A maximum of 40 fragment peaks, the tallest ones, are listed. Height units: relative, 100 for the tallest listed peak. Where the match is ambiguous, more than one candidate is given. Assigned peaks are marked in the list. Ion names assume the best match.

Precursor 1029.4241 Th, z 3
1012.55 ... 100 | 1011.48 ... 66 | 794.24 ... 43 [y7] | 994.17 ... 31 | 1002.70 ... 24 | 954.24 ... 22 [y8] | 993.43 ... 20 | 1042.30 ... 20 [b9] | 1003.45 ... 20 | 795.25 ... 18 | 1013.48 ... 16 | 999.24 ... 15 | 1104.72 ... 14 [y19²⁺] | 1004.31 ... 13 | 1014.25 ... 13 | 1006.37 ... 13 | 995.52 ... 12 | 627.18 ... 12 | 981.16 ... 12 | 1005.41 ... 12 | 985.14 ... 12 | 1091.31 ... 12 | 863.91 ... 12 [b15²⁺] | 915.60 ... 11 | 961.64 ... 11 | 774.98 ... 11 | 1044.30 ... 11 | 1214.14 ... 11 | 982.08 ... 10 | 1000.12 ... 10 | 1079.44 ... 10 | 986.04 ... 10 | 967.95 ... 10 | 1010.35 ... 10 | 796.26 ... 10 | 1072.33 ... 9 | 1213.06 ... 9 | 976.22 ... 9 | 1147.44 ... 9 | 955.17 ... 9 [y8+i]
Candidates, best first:
1. QGC[Carbamidomethyl]PDAYSYPQDDQTSTFAC[Carbamidomethyl]PSGTNYR: low, 60%

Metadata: For digestion, trypsin was used. Ions fragmented via CID. MS2 resolution: low (0.5 m/z tolerance).